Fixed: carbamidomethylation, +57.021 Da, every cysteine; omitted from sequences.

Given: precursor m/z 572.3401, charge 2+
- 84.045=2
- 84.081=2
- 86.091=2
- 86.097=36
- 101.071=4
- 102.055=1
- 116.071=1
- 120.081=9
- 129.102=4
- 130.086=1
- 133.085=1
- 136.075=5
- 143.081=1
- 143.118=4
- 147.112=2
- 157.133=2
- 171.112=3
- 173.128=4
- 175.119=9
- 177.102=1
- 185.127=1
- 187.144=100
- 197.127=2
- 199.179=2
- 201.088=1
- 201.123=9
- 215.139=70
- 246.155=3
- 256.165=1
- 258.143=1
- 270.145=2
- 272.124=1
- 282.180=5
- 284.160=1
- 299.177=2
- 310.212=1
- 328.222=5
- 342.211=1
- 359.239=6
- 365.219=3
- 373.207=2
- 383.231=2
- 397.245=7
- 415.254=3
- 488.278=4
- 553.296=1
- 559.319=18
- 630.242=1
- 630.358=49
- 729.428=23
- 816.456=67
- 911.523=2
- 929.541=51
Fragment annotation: y1+ at 175.12, y2+ at 246.16, y3+ at 359.24, y4+ at 488.28, y5+ at 559.32, y6+ at 630.36, y7+ at 729.43, y7++ at 365.22, y8+ at 816.46, y9+ at 929.54, b2+ at 215.14, b3+ at 328.22, b4+ at 415.25, y3-NH3+ at 342.21, y9-H2O+ at 911.52, b2-H2O+ at 197.13, b3-H2O+ at 310.21, b4-H2O+ at 397.25, a2+ at 187.14, int(AA) at 143.08, int(VA-CO) at 143.12, int(LA-CO) at 157.13, int(VA) at 171.11, int(LS-CO) at 173.13, int(LA) at 185.13, int(AE) at 201.09, int(LS) at 201.12, int(SVA) at 258.14, int(AAE) at 272.12, imm(E-H2O) at 84.05, imm(L/I) at 86.10, imm(E) at 102.06
Leading candidate: TLLSVAAELAR - very strong, 99%
PTMs: none | Calculated mass: 1142.6659 Da | Precursor mass error: -0.2 ppm | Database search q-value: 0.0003 | Measured neutral mass: 1142.666 Da

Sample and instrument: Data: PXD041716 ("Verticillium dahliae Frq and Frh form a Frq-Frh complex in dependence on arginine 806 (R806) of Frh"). Sample from Verticillium dahliae JR2. Recorded for this sample: strain: JR2; material: mycelium; medium: simulated xylem medium; time: 2 days; extract: GFP pull-down eluate. Proteolytic enzyme: trypsin. The instrument was Q Exactive HF. The peak lists were processed by MaxQuant, which moves fragments of known charge to their 1+ m/z.